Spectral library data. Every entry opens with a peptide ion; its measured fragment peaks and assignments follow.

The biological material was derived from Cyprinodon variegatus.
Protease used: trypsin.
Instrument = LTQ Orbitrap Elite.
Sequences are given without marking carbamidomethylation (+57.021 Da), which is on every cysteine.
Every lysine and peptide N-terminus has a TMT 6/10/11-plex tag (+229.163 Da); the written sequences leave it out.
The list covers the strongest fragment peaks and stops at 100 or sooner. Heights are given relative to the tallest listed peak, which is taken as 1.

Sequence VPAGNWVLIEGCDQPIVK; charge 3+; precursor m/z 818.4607
668.392 <1.00> (b5)
159.092 <0.77> (imm. W)
255.248 <0.60>
230.170 <0.49> (tag ion)
253.242 <0.42>
685.479 <0.42> (y4)
376.276 <0.41> (y1)
475.344 <0.35> (y2)
251.248 <0.35>
953.538 <0.34> (b7)
826.473 <0.34> (a6)
255.261 <0.30>
854.466 <0.30> (b6)
429.089 <0.28>
329.239 <0.27> (b1)
257.254 <0.17>
120.081 <0.15>
627.403 <0.15>
497.327 <0.15> (b3)
261.269 <0.14>
301.244 <0.14> (a1)
257.268 <0.13>
405.229 <0.13>
796.513 <0.12> (y5-NH3)
588.428 <0.12> (y3)
556.365 <0.11>
783.495 <0.10>
276.066 <0.10>
133.043 <0.10> (imm. C(cam))
248.181 <0.10>
110.071 <0.10>
1940.011 <0.09> (y15-NH3)
640.395 <0.09> (a5)
554.350 <0.09> (b4)
340.161 <0.09> (int PAGN)
789.101 <0.09>
344.213 <0.09>
457.296 <0.08>
1932.416 <0.08>
446.272 <0.08>
1621.233 <0.08>
333.086 <0.08> (int GCD)
1308.731 <0.08> (b10)
1461.875 <0.08>
183.149 <0.08>
1694.513 <0.07>
753.385 <0.07>
1774.062 <0.07>
1188.060 <0.07>
922.855 <0.07>
738.893 <0.07>
1884.559 <0.07>
1109.364 <0.07>
1145.599 <0.07> (y8)
430.074 <0.07>
1088.583 <0.07> (y7)
1258.435 <0.07>
1080.639 <0.07>
779.812 <0.07>
1113.007 <0.06>
199.181 <0.06>
934.926 <0.06>
186.087 <0.06>
987.284 <0.06>
688.365 <0.06>
742.365 <0.06>
722.253 <0.06>
677.007 <0.06>
920.646 <0.06>
895.578 <0.06>
208.108 <0.05>
329.092 <0.05>
789.918 <0.05>
186.899 <0.05>
854.535 <0.05>
631.348 <0.05>
509.213 <0.05>
240.972 <0.05>
335.556 <0.05>
270.891 <0.05>
590.382 <0.05>
751.800 <0.05>
706.183 <0.05>
462.621 <0.05>
470.738 <0.05>
113.006 <0.05>
123.354 <0.05>
560.077 <0.05>
111.372 <0.05>
418.733 <0.04>
603.765 <0.04>
230.060 <0.04>
540.614 <0.04>
420.281 <0.04>
281.519 <0.04>
485.649 <0.04>
443.921 <0.04>
381.189 <0.04>
213.761 <0.04>
390.275 <0.04>
Reliability: firm, 99%

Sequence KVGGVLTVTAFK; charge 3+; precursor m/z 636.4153
255.248 <1.00>
871.609 <0.76> (a5)
253.242 <0.73>
251.248 <0.59>
899.605 <0.58> (b5)
230.170 <0.45> (tag ion)
800.539 <0.44> (b4)
255.261 <0.44>
1113.734 <0.38> (b7)
1012.691 <0.33> (b6)
257.255 <0.32>
695.429 <0.30> (y4)
594.382 <0.21> (y3)
376.276 <0.19> (y1)
259.275 <0.19>
1095.725 <0.19> (b7-H2O)
523.343 <0.18> (y2)
257.267 <0.18>
772.544 <0.13> (a4)
794.497 <0.07> (y5)
492.853 <0.06>
1194.803 <0.06> (b8-H2O)
587.428 <0.05> (b1)
343.753 <0.05> (b2++)
248.181 <0.05>
717.495 <0.05>
670.342 <0.05>
393.235 <0.04>
1184.818 <0.04>
1898.021 <0.04>
648.425 <0.04> (b9-H2O++)
221.160 <0.04>
186.154 <0.04>
895.544 <0.04> (y6)
429.089 <0.03>
159.092 <0.03>
1542.649 <0.03>
449.813 <0.03>
877.557 <0.03>
1610.472 <0.03>
1116.641 <0.03>
173.129 <0.03>
435.808 <0.03>
1456.895 <0.03>
543.876 <0.03>
173.150 <0.03>
120.081 <0.03> (imm. F)
856.560 <0.03>
294.219 <0.03> (b1++)
110.072 <0.03>
651.402 <0.03>
1117.662 <0.03>
173.092 <0.03>
329.755 <0.03>
1085.748 <0.03> (a7)
1115.654 <0.03>
145.097 <0.03>
535.378 <0.03>
716.489 <0.03>
515.382 <0.03>
280.221 <0.03>
1369.062 <0.03>
1171.628 <0.03>
930.752 <0.03>
508.272 <0.02>
1120.787 <0.02>
880.551 <0.02>
534.131 <0.02>
783.422 <0.02>
432.315 <0.02>
136.076 <0.02>
201.124 <0.02>
907.706 <0.02>
188.160 <0.02>
133.544 <0.02>
855.584 <0.02>
343.256 <0.02>
300.519 <0.02>
403.309 <0.02>
277.502 <0.02>
281.647 <0.02>
175.119 <0.02>
368.227 <0.02>
245.254 <0.02>
430.724 <0.02>
374.770 <0.02>
303.427 <0.02>
347.592 <0.02>
313.245 <0.02>
378.936 <0.02>
176.160 <0.02>
350.536 <0.02>
286.827 <0.02>
197.557 <0.02>
260.396 <0.02>
274.309 <0.02>
193.841 <0.02>
252.851 <0.02>
183.113 <0.02>
231.137 <0.02>
Reliability: firm, 99%

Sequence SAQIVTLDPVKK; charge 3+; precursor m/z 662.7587
929.654 <1.00> (y4)
255.248 <0.95>
253.242 <0.67>
251.247 <0.62>
230.170 <0.45> (tag ion)
516.298 <0.40> (b3)
774.538 <0.38>
255.261 <0.36>
629.381 <0.27> (b4)
257.255 <0.26>
1057.607 <0.26> (b8)
1986.250 <0.18> (precursor)
1831.137 <0.18>
257.268 <0.17>
261.269 <0.14>
728.449 <0.13> (b5)
601.386 <0.11> (a4)
376.276 <0.11> (y1)
317.203 <0.10> (b1)
388.239 <0.09> (b2)
829.500 <0.08> (b6)
772.533 <0.08>
429.089 <0.07>
488.301 <0.07> (a3)
248.181 <0.06>
360.245 <0.05> (a2)
1829.125 <0.05>
578.417 <0.05>
733.533 <0.05> (y2)
173.150 <0.05>
289.208 <0.04> (a1)
1044.670 <0.04>
587.338 <0.04>
200.103 <0.03>
1258.805 <0.03> (y7)
186.153 <0.03>
287.135 <0.03>
405.265 <0.03>
554.388 <0.03> (int PVK)
1709.296 <0.03>
311.238 <0.03>
110.071 <0.03>
1105.682 <0.03>
572.398 <0.03>
1869.604 <0.03>
1202.765 <0.02>
101.071 <0.02> (imm. Q)
907.562 <0.02>
988.142 <0.02>
811.492 <0.02> (b6-H2O)
214.155 <0.02>
1477.150 <0.02>
619.419 <0.02>
188.160 <0.02>
1394.959 <0.02>
1172.608 <0.02>
750.413 <0.02>
1492.256 <0.02>
1491.693 <0.02>
286.620 <0.02>
464.830 <0.02>
872.833 <0.02>
1569.497 <0.02>
1227.183 <0.02>
1337.167 <0.02>
1230.322 <0.02>
771.522 <0.02>
169.134 <0.02>
273.214 <0.02>
950.791 <0.02>
1003.486 <0.02>
1224.468 <0.02>
924.575 <0.02> (b7-H2O)
1184.272 <0.02>
729.771 <0.02>
1153.598 <0.02>
612.359 <0.02> (b4-NH3)
832.606 <0.02> (y3)
756.692 <0.02>
576.408 <0.02>
791.999 <0.02>
879.060 <0.02>
399.797 <0.02>
781.828 <0.02>
145.494 <0.02>
387.772 <0.02>
814.688 <0.02>
298.017 <0.02>
793.024 <0.02>
647.852 <0.02>
824.729 <0.02>
603.409 <0.01>
255.909 <0.01>
496.951 <0.01>
714.486 <0.01>
446.268 <0.01>
493.261 <0.01>
313.188 <0.01> (int AQI)
238.276 <0.01>
525.185 <0.01>
Reliability: firm, 99%

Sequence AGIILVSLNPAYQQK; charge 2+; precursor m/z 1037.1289
255.249 <1.00>
471.313 <0.87> (b3)
253.242 <0.78>
697.480 <0.77> (b5)
230.170 <0.76> (tag ion)
584.397 <0.72> (b4)
255.262 <0.47>
963.543 <0.46> (y6)
443.318 <0.41> (a3)
796.550 <0.41> (b6)
257.268 <0.37>
358.229 <0.36> (b2)
257.255 <0.24>
795.453 <0.22> (y4)
261.268 <0.21>
376.277 <0.19> (y1)
1544.610 <0.16>
883.576 <0.16> (b7)
301.207 <0.16> (b1)
1455.741 <0.16>
1361.710 <0.15>
1110.705 <0.15> (b9)
865.567 <0.14> (b7-H2O)
429.090 <0.14>
273.212 <0.13> (a1)
504.333 <0.13> (y2)
1734.511 <0.13>
996.669 <0.13> (b8)
1686.904 <0.12>
669.486 <0.12> (a5)
978.654 <0.11> (b8-H2O)
1317.717 <0.11>
556.401 <0.11> (a4)
1260.993 <0.11>
1544.415 <0.11>
186.153 <0.11>
1150.554 <0.10>
847.574 <0.10>
1366.852 <0.10>
1399.309 <0.10>
1074.044 <0.10>
1406.101 <0.10>
1373.645 <0.10>
992.764 <0.09>
916.046 <0.09>
840.593 <0.09>
713.155 <0.09>
332.159 <0.09> (int PAY)
883.367 <0.09>
821.857 <0.08>
526.633 <0.08>
524.397 <0.07>
655.195 <0.07>
363.799 <0.07>
514.989 <0.07>
296.181 <0.07>
308.163 <0.07>
459.654 <0.07>
505.259 <0.07>
504.861 <0.07>
511.393 <0.06>
442.866 <0.06>
303.411 <0.06>
319.007 <0.06>
181.163 <0.06>
303.964 <0.06>
410.534 <0.06>
378.665 <0.06>
164.353 <0.06>
326.183 <0.06>
108.930 <0.06>
293.897 <0.06>
338.652 <0.06>
179.827 <0.06>
292.368 <0.06>
100.420 <0.06>
380.907 <0.06>
163.826 <0.06>
232.047 <0.06>
330.270 <0.06>
228.358 <0.05>
111.737 <0.05>
184.310 <0.05>
200.291 <0.05>
172.552 <0.05>
178.244 <0.05>
199.565 <0.05>
101.581 <0.05>
108.933 <0.05>
161.756 <0.05>
Reliability: firm, 99%